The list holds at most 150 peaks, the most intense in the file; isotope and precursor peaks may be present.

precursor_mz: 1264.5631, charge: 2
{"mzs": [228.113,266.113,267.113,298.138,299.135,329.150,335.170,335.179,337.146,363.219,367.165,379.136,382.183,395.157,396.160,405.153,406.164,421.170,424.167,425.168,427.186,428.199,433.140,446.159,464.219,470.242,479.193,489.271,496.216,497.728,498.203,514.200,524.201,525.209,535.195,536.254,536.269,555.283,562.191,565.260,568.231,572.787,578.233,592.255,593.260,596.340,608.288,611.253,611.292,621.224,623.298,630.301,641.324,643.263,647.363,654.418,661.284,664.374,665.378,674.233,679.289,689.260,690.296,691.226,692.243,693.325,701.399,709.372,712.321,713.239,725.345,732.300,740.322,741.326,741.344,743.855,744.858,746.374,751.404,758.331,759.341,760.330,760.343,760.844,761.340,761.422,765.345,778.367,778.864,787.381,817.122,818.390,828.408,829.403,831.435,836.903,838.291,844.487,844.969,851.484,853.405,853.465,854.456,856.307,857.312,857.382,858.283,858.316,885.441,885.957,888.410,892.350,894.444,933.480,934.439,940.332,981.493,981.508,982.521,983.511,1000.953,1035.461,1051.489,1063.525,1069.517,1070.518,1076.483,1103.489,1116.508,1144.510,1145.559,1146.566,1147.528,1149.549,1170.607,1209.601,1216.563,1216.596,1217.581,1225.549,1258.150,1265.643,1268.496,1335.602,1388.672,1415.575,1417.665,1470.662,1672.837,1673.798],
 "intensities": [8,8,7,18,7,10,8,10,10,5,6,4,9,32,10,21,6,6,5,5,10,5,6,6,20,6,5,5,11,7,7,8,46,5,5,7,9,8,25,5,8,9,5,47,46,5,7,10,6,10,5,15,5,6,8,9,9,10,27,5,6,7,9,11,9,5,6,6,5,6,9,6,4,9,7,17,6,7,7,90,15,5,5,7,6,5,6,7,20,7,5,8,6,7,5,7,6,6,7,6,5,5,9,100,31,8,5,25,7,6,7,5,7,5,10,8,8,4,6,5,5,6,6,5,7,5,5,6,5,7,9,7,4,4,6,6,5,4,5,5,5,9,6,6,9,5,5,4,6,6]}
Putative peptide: KPLSTHSTEYNLDSVPS[+79.9663]PAEEF (85%)
Modified residues: phosphorylation on S17
Formula: C108H163N26O42P
Monoisotopic mass: 2527.1156 Da
Mass error: -1.6 ppm
Share of listed intensity explained: 34%
Bonds covered: 9 of 21
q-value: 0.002
Protein: Aftiphilin (AFTPH, Q6ULP2)
Protein's organism: Homo sapiens
Observed mass: 2527.112 Da
Termini: one end was not made by the enzyme
Stretches of unproven order: K1-H6, T8-E9, Y10-D13, P18-A19, E20-F22
Assignments: 298.138 (internal PAE), 406.164 (y3-H2O), 424.167 (y3), 562.191 (internal PS[+79.9663]PAE), 592.255 (y5), 661.284 (y6-H3PO4), 664.374 (b6), 691.226 (internal PS[+79.9663]PAEE), 743.855 (b13(2+)), 751.404 (b7), 758.331 (y7-H3PO4), 759.341 (y7-H3PO4 isotope), 760.343 (y7-H3PO4 2nd isotope), 778.367 (b14-H2O(2+)), 778.864 (b14-NH3(2+)), 787.381 (b14(2+)), 828.408 (b15-NH3(2+)), 836.903 (b15(2+)), 838.291 (y7-H2O), 856.307 (y7), 857.312 (y7 isotope), 857.382 (y8-H3PO4), 858.316 (y7 2nd isotope), 885.441 (b16(2+)), 981.493 (b9), 1672.837 (b15)

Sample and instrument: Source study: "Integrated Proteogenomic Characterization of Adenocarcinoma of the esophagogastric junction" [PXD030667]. Sample origin: Homo sapiens. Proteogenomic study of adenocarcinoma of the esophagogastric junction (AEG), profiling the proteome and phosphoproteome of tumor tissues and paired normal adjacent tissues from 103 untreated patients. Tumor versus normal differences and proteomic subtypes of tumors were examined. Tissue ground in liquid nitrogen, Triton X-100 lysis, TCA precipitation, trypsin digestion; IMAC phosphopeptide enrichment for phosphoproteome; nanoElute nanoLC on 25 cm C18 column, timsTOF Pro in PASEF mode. The protein sample was treated with trypsin for digestion.